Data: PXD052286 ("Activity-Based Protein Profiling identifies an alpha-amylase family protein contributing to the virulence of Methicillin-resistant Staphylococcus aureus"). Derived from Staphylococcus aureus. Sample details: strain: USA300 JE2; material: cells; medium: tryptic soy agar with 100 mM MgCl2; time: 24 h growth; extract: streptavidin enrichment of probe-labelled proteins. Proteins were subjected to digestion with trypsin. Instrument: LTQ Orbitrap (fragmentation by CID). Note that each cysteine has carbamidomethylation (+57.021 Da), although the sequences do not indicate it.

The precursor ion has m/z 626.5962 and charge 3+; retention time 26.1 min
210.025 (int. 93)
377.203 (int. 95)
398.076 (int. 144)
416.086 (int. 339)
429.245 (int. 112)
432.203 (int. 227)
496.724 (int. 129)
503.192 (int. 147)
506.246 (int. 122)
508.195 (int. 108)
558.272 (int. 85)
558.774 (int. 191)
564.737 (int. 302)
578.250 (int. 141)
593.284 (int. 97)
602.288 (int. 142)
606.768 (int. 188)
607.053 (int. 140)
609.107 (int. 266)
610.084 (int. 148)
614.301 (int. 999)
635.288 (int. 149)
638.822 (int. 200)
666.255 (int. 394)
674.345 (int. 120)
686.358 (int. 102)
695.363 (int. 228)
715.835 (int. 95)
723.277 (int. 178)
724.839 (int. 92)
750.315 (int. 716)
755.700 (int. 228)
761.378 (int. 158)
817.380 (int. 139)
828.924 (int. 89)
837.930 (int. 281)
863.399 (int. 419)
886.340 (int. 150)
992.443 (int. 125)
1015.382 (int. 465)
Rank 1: AACEAYGYELDEETEK
Assignment confidence: 99%
Mods: only the fixed ones
Formula: C79H116N18O33S
Calculated mass: 1876.7673 Da
Matched intensity: 43%
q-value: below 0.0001
Source protein: Formate acetyltransferase (pflB, Q99WZ7)
Location: 121-136
Protein's organism: Staphylococcus aureus
Order not shown by the fragments: A1-A5, T14-K16
Fragment ions: 377.203: y3, 432.203: y7^2, 496.724: y8^2, 503.192: b5, 506.246: y4, 578.250: y9^2, 606.768: y10^2, 635.288: y5, 666.255: b6, 723.277: b7, 750.315: y6, 863.399: y7, 886.340: b8, 992.443: y8, 1015.382: b9